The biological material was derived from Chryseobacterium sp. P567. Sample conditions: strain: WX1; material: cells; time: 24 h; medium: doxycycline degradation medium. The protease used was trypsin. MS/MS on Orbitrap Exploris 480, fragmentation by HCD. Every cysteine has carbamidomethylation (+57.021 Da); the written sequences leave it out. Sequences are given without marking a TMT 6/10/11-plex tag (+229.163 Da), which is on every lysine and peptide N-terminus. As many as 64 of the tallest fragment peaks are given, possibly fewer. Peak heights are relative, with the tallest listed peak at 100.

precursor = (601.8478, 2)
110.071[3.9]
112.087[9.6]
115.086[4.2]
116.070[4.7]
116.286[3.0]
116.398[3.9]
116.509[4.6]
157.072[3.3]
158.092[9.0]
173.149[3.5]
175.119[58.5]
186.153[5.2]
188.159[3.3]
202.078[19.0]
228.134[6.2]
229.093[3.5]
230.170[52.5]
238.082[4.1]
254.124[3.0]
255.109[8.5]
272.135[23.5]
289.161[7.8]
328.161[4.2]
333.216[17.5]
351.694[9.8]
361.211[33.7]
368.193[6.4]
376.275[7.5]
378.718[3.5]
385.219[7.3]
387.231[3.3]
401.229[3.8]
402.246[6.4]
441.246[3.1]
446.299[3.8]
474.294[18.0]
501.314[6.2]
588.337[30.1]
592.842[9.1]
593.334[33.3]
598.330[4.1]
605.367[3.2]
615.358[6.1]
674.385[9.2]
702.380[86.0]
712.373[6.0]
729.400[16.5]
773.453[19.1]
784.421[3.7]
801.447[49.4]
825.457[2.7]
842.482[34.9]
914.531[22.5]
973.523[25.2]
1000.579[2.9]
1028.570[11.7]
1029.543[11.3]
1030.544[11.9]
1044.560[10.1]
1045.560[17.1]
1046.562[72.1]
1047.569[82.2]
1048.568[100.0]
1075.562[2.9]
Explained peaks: 175.119 [y1] | 289.161 [y2] | 402.246 [y3] | 501.314 [y4] | 615.358 [y5] | 729.400 [y6] | 842.482 [y7] | 361.211 [b1] | 474.294 [b2] | 588.337 [b3] | 702.380 [b4] | 801.447 [b5] | 914.531 [b6] | 1028.570 [b7] | 158.092 [y1-17] | 272.135 [y2-17] | 385.219 [y3-17] | 598.330 [y5-17] | 712.373 [y6-17] | 825.457 [y7-17] | 784.421 [b5-17] | 333.216 [a1] | 446.299 [a2] | 674.385 [a4] | 773.453 [a5] | 1000.579 [a7] | 592.842 [p-18(2+)] | 593.334 [p-17(2+)] | 228.134 [int LN] | 229.093 [int NN] | 328.161 [int NNV] | 441.246 [int LNNV] | 112.087 [imm. R-17] | 230.170 [whole tag]
Best match: MLNNVLNR (99%)
Theoretical neutral mass: 1201.6804 Da
Explained intensity: 58%
Bond coverage: 7 of 7
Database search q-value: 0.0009
Source protein: TonB-dependent siderophore receptor (EU348_19685, A0A411DSC4)
Neutral mass: 1201.681 Da
Residues whose order the peaks leave open: none